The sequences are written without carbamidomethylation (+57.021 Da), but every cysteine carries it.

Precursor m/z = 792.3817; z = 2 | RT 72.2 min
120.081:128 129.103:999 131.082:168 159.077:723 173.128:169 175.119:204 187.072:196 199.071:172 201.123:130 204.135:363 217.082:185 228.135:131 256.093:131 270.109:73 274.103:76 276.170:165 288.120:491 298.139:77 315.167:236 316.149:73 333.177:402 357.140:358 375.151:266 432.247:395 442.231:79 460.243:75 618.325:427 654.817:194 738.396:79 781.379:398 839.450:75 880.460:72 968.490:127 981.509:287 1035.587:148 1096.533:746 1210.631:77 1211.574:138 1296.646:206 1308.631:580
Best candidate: TGESIDTVYWVEGK (prob. 99%)
Modified residues: none
Elemental formula: C71H106N16O25
Theoretical neutral mass: 1582.7515 Da
Error: -1.7 ppm
Bonds covered: 11 of 13
Species: Paracoccus denitrificans
Residues whose order the peaks leave open: T1-G2, G13-K14
Peaks accounted for:
* 129.103 = y1-H2O
* 1096.533 = y9
* 159.077 = b2
* 288.120 = b3
* 618.325 = y5
* 333.177 = y3
* 781.379 = y6
* 432.247 = y4
* 204.135 = y2
* 357.140 = b4-H2O
* 981.509 = y8
* 375.151 = b4
* 315.167 = y3-H2O
* 1296.646 = y11
* 187.072 = internal GE
* 217.082 = internal ES
* 199.071 = internal ES-H2O
* 173.128 = internal SI-CO
* 131.082 = a2
* 256.093 = internal GES-H2O
* 201.123 = internal SI
* 274.103 = internal GES
* 316.149 = y3-NH3
* 270.109 = b3-H2O
* 880.460 = y7
Another precursor seems to contribute: KFPDQETFATMIR, 2+, precursor 792.40. Ions: y1 175.119, b2 276.170, y6 738.396, y7 839.450, y8 968.490, y10 1211.574, y11 1308.631

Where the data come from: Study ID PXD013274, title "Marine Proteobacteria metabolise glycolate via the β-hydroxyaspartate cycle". Species: Paracoccus denitrificans PD1222. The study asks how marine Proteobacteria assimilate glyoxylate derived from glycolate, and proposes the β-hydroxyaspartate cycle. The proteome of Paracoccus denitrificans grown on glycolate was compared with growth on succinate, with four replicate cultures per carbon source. Recorded for this sample: strain: PD1222; material: cells; time: mid-exponential phase; extract: SDS lysate, tryptic peptides (SP3). Protease used: trypsin. Measured on Q Exactive.